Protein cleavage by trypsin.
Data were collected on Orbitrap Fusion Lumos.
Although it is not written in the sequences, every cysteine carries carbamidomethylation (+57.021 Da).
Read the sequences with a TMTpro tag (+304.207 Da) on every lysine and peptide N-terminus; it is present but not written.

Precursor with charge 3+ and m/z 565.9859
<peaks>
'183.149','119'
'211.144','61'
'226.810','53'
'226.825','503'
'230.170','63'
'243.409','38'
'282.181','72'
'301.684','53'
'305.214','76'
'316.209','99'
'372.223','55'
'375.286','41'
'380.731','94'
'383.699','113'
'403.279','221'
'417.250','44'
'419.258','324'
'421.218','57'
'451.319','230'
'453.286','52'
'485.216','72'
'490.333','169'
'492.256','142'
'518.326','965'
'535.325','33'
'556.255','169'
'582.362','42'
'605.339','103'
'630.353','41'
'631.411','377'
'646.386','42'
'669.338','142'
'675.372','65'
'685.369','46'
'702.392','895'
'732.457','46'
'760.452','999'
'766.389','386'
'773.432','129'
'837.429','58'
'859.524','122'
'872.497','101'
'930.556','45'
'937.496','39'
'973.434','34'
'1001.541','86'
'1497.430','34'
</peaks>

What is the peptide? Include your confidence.
1. NVIEVAPLAYM(ox)R | 0.99

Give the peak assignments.
183.149 [int(PL-CO)] | 211.144 [int(PL)] | 282.181 [int(APL)] | 305.214 [intact tag] | 383.699 [y6 2+] | 419.258 [b1] | 421.218 [y3-CH4SO] | 485.216 [y3] | 490.333 [a2] | 492.256 [y4-CH4SO] | 518.326 [b2] | 556.255 [y4] | 605.339 [y5-CH4SO] | 631.411 [b3] | 669.338 [y5] | 702.392 [y6-CH4SO] | 732.457 [a4] | 760.452 [b4] | 766.389 [y6] | 773.432 [y7-CH4SO] | 837.429 [y7] | 859.524 [b5] | 872.497 [y8-CH4SO] | 930.556 [b6] | 1001.541 [y9-CH4SO]

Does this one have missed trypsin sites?
No site was missed.